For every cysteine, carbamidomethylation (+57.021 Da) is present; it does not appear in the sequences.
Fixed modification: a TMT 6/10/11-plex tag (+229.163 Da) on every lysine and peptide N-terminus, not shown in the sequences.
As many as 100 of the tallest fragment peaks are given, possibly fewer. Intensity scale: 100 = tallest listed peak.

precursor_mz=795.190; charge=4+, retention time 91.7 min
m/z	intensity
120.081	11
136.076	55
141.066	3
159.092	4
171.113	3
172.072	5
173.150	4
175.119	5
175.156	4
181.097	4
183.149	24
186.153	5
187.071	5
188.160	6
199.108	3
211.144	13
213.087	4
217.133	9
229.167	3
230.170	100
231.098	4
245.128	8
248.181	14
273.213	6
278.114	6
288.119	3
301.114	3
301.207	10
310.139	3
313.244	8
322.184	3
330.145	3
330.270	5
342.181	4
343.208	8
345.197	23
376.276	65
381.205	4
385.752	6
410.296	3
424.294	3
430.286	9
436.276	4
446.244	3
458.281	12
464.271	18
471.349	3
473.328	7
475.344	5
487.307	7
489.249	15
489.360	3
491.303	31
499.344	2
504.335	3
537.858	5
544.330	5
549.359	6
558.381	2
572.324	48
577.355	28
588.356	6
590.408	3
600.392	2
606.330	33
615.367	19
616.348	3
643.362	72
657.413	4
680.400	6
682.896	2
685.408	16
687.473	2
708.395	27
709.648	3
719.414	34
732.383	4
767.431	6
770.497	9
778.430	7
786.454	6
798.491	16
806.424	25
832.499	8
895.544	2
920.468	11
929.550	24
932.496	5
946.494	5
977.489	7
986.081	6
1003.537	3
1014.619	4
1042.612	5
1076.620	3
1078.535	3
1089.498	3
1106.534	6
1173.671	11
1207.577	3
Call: DINAYNGETPTEKLPFPIIDDK, probability 99%
Modified residues: only the fixed ones
Chemical formula: C136[13C]12H232N29[15N]3O44
Calculated mass: 3176.7214 Da
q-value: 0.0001
Source protein: Peroxiredoxin-6 (Prdx6, O08709)
Precursor neutral mass: 3176.731 Da
Order not shown by the fragments: P10-K13
Annotation: y1+ 376.28, y2+ 491.30, y3+ 606.33, y4+ 719.41, y5+ 832.50, y6+ 929.55, y7+ 1076.62, y8+ 1173.67, y13++ 986.08, b1+ 345.20, b2+ 458.28, b3+ 572.32, b4+ 643.36, b5+ 806.42, b6+ 920.47, b7+ 977.49, b8+ 1106.53, b9+ 1207.58, b13++ 946.49, b8-NH3+ 1089.50, a2+ 430.29, a3+ 544.33, a4+ 615.37, a5+ 778.43, a8+ 1078.54, int. TP-CO 171.11, int. NG 172.07, int. TP-H2O 181.10, int. LP-CO 183.15, int. GE 187.07, int. TP 199.11, int. LP 211.14, int. ET-H2O 213.09, int. PF-CO 217.13, int. ET 231.10, int. PF 245.13, int. YN 278.11, int. GET 288.12, int. NGE 301.11, int. PFP 342.18, int. KL 471.35, int. EK 487.31, int. TEK 588.36, int. EKL 600.39, int. PTEK 685.41, int. PTEKL 798.49, int. PTEKLP 895.54, imm F 120.08, imm Y 136.08, tag ion 230.17

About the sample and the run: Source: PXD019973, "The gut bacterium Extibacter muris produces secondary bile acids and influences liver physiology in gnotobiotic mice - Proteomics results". Sample: Mus musculus. Sample conditions: material: liver. Enzyme used for proteolysis: trypsin. These spectra were measured on Q Exactive HF.